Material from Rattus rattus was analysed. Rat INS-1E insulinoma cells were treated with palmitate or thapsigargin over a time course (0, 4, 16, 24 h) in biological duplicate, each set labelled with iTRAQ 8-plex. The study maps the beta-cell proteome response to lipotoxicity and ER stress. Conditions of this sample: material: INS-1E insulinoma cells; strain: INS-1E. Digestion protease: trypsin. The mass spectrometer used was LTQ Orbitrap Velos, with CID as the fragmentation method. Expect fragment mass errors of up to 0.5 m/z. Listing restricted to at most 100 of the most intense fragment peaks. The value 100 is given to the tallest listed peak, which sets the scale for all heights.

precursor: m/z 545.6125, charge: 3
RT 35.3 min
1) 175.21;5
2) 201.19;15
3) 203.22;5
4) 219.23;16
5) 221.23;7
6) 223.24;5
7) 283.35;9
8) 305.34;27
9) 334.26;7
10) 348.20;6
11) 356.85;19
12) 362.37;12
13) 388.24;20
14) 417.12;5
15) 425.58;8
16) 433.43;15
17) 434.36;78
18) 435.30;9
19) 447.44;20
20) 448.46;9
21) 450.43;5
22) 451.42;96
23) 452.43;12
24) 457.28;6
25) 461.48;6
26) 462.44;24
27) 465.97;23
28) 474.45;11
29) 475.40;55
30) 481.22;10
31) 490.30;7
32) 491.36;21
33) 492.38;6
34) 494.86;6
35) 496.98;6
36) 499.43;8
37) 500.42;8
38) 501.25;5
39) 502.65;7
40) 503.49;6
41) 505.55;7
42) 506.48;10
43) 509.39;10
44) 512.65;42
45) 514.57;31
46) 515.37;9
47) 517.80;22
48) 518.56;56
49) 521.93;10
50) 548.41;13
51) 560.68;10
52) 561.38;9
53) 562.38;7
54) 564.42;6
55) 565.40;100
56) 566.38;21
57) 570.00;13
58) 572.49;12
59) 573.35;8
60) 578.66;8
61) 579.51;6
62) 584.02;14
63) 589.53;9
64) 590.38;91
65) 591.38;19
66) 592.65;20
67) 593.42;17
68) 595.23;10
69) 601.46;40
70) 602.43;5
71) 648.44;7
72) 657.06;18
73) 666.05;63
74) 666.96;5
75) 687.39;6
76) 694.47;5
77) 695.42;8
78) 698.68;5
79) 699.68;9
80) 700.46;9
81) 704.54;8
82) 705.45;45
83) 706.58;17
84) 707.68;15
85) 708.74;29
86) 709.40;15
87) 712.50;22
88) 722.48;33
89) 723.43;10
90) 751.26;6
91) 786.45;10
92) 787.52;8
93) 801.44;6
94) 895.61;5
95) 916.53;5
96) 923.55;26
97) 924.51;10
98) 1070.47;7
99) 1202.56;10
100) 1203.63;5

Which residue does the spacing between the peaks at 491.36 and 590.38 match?
Difference 99.02, in line with valine (V) (residue mass 99.07).

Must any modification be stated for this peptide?
Yes, as follows: an iTRAQ 8-plex tag on the N-terminus, dioxidation on W5, oxidation on M6 and an iTRAQ 8-plex tag on K8.

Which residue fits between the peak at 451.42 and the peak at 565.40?
Observed difference: 113.98. Matching residue: asparagine (N). Residue mass: 114.04.

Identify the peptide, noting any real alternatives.
(+304.21)-EGVDW(+31.99)M(+15.99)NK(+304.21) (90%)

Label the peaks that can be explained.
[(565.40, "y2+"), (451.42, "y1+"), (590.38, "b3+"), (434.36, "b1+"), (705.45, "b4+"), (601.46, "y7++"), (923.55, "b5+"), (462.44, "b5++"), (465.97, "y4++"), (712.50, "y3+"), (566.38, "y2+ 13C"), (491.36, "b2+"), (591.38, "b3+ 13C"), (356.85, "y3++"), (706.58, "b4+ 13C"), (433.43, "y1-H2O+"), (584.02, "b7-H2O++"), (548.41, "y2-NH3+"), (452.43, "y1+ 13C"), (924.51, "b5+ 13C"), (435.30, "b1+ 13C"), (283.35, "y2++"), (695.42, "y3-NH3+"), (1070.47, "b6+"), (492.38, "b2+ 13C"), (687.39, "b4-H2O+"), (694.47, "y3-H2O+")]

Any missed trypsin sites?
Count: 0.